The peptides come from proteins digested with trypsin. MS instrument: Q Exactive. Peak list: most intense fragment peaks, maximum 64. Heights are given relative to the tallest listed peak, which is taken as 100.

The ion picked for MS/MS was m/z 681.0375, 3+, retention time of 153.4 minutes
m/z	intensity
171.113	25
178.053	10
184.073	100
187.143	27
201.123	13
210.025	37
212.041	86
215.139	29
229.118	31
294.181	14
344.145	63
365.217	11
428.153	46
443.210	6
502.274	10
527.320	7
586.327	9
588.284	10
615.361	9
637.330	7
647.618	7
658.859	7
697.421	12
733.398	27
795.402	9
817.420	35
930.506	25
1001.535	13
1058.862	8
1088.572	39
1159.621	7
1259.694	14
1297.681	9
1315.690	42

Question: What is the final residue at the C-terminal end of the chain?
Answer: Lysine [K].

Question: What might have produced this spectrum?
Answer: GLIDDLVGGLSALSDLHAFK
Conf.: confident

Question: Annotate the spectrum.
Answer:
m/z 171.113: b2
m/z 294.181: y2
m/z 344.145: internal IDD
m/z 365.217: y3
m/z 443.210: internal DDLV
m/z 502.274: y4
m/z 615.361: y5
m/z 817.420: y7
m/z 930.506: y8
m/z 1001.535: y9
m/z 1088.572: y10
m/z 1297.681: y13-18
m/z 1315.690: y13

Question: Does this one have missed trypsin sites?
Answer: The peptide contains none.